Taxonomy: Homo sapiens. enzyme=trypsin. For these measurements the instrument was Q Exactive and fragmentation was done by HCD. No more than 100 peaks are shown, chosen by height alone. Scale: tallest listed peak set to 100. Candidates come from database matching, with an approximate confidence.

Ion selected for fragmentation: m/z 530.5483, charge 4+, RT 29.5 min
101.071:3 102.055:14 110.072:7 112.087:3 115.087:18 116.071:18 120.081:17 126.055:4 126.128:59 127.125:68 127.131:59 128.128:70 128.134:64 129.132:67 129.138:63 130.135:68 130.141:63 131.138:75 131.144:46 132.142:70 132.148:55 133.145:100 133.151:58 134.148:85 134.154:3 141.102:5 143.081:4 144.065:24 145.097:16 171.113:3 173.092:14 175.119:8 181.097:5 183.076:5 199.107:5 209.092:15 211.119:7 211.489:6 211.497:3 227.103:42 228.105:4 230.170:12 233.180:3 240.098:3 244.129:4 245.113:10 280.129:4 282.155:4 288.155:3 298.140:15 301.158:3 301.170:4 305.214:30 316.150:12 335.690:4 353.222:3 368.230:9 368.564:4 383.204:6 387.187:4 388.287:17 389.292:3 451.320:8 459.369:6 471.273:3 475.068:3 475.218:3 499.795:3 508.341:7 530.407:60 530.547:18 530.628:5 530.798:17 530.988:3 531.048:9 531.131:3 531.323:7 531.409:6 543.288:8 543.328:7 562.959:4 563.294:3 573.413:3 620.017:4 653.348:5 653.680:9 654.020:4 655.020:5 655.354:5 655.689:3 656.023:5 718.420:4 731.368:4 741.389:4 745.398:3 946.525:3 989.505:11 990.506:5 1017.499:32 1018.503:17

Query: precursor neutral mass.
2118.164 Da, the result of (m/z minus 1.00728) times 4.

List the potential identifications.
[Acetyl]-TTAARPTFEPARGGRGK[TMTpro]
Posterior probability: 99%

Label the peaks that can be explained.
451.320: y1 | 508.341: y2 | 368.230: y8+++ | 144.065: b1 | 245.113: b2 | 316.150: b3 | 387.187: b4 | 543.288: b5 | 741.389: b7 | 1017.499: b9 | 543.328: y8-NH3++ | 227.103: b2-H2O | 298.140: b3-H2O | 116.071: a1 | 288.155: a3 | 989.505: a9 | 530.547: precursor++++ | 244.129: internal TAA | 475.218: internal PTFE | 102.055: immonium E | 112.087: immonium R-NH3 | 120.081: immonium F | 305.214: whole tag | 126.128: reporter ion | 127.125: reporter ion | 127.131: reporter ion | 128.128: reporter ion | 128.134: reporter ion | 129.132: reporter ion | 129.138: reporter ion | 130.135: reporter ion | 130.141: reporter ion | 131.138: reporter ion | 131.144: reporter ion | 132.142: reporter ion | 132.148: reporter ion | 133.145: reporter ion | 133.151: reporter ion | 134.148: reporter ion | 134.154: reporter ion | 228.105: b2-H2O isotope | 368.564: y8+++ isotope | 530.798: precursor++++ isotope | 531.048: precursor++++ 2nd isotope | 990.506: a9 isotope | 1018.503: b9 isotope

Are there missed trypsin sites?
Yes, 2; the enzyme did not cut after R12 and R15.

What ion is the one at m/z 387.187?
m/z 387.187 is b4: the first 4 residues (TTAA), charge 1+.

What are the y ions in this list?
y1, y2 and y8.